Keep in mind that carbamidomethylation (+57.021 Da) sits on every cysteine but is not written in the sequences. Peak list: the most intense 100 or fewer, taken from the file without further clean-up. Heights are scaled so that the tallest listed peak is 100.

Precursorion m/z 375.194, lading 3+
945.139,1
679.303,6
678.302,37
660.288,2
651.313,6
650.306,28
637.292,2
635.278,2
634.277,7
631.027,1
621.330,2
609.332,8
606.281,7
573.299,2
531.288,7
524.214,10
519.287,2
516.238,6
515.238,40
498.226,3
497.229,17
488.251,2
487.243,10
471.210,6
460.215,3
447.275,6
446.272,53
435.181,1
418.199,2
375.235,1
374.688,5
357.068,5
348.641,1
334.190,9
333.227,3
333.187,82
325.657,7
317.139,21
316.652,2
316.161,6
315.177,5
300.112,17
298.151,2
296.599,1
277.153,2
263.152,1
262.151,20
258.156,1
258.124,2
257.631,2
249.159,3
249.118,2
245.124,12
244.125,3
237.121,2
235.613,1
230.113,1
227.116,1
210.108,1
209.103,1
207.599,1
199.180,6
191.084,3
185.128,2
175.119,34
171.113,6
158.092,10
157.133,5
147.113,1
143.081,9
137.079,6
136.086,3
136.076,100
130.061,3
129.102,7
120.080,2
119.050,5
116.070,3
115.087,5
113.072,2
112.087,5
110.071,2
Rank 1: CRPTYLASR (99%)
Intensity explained: 78%
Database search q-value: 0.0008
Peak labels: 112.087 R-NH3 immonium; 136.076 Y immonium; 137.079 Y immonium isotope; 157.133 internal LA-CO; 158.092 y1-NH3; 175.119 y1; 185.128 internal LA; 207.599 b3^2; 245.124 y2-NH3; 249.118 b4-H2O^2; 249.159 internal YL-CO; 258.124 b4^2; 262.151 y2; 263.152 y2 isotope; 277.153 internal YL; 300.112 b2-NH3; 315.177 y3-H2O; 316.161 y3-NH3; 317.139 b2; 333.187 y3; 334.190 y3 isotope; 446.272 y4; 447.275 y4 isotope; 487.243 a4; 488.251 a4 isotope; 497.229 b4-H2O; 515.238 b4; 516.238 b4 isotope; 609.332 y5; 650.306 a5; 651.313 a5 isotope; 660.288 b5-H2O; 678.302 b5; 679.303 b5 isotope

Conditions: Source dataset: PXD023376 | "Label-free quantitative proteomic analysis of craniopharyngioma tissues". The analysed material came from Homo sapiens. Sample conditions: material: tumor tissue; clinical group: adamantinomatous craniopharyngioma. Digestion enzyme: trypsin. Tandem mass spectra were obtained on Q Exactive Plus by means of HCD fragmentation.